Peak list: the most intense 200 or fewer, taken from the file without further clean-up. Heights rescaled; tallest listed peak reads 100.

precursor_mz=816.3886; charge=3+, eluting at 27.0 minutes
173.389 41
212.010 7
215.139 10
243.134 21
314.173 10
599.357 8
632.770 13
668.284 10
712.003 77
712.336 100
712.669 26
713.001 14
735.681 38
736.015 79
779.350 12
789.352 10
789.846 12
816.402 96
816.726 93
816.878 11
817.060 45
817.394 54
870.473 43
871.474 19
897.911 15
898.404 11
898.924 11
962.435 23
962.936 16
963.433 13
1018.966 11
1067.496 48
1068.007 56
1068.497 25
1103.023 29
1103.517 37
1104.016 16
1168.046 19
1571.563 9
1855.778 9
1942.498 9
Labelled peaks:
y5 599.36
y8 +PSS 870.47
y16++ 897.91
y17++ +Q(+0.98) 962.44
y18++ +I 1018.97
y19++ +P 1067.50
y19+++ 712.00
y20++ +A 1103.02
y20+++ 735.68
b2 +IQ(+0.98) 243.13
b3 +A 314.17
b14++ 789.35
a2 215.14
y19+++ M+1 712.34
y19+++ M+2 712.67
y19+++ M+3 713.00
y20+++ M+1 736.02
b14++ M+1 789.85
y8 M+1 871.47
y17++ M+1 962.94
y17++ M+2 963.43
y19++ M+1 1068.01
y20++ M+1 1103.52
y20++ M+2 1104.02
Top hit: IQ(+0.98)APIQ(+0.98)GHYAEHDDPSSPEVVR, 0.90
Modified residues: deamidation on Q2 and deamidation on Q6 | Precursor mass error: +1.6 ppm | Explained intensity: 61% | From protein: Carboxymethylenebutenolidase (clcD1, A0A0D8FWP9) | Taxon: Ferrimicrobium acidiphilum | Precursor neutral mass: 2446.144 Da | Order not shown by the fragments: I1-Q2, G7-D14, P15-S17, P18-R22

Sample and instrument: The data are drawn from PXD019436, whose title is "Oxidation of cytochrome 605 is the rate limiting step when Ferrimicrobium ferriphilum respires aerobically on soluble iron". The sample was sourced from Ferrimicrobium acidiphilum DSM 19497. Recorded for this sample: run type: fraction series; strain: DSM 19497; material: cells; fraction: basic reverse phase fraction 04. Proteins were subjected to digestion with trypsin. MS instrument: Orbitrap Fusion | fragmentation: HCD.